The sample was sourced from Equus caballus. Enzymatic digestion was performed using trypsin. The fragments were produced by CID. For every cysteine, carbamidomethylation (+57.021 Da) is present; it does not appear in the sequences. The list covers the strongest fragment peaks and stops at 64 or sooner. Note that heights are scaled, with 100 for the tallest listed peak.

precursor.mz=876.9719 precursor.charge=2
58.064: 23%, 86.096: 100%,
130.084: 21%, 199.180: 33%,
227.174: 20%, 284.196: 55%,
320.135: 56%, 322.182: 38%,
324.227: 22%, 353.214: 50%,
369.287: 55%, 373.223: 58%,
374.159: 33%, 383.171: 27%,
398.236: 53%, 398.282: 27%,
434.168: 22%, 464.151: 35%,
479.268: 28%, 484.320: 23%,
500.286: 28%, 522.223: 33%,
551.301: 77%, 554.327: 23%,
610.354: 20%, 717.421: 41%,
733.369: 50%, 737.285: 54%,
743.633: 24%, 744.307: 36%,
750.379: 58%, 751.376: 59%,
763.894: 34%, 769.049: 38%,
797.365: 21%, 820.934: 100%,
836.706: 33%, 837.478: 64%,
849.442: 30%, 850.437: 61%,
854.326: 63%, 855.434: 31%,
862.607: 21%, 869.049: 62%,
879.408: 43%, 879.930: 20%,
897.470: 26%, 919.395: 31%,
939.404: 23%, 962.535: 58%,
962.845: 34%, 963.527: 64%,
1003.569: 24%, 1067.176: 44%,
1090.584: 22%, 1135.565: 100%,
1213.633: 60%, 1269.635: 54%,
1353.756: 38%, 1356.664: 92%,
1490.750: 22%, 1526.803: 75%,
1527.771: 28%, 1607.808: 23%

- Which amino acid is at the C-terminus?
  It is arginine (R).

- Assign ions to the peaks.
  322.182  y2+ +FR
750.379  y6+
849.442  y7+ +V
962.535  y8+ +L
1269.635  y11+ +GSY
1356.664  y12+ +S
1526.803  y14+ +GL
763.894  y14++
227.174  b2+ +IL
284.196  b3+ +G
484.320  b5+ +LS
1003.569  b10+
610.354  b7-H2O+
199.180  a2+
86.096  imm(L/I)

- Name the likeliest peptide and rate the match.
  ILGLSGSYLVAEVEFR, fairly high, 90%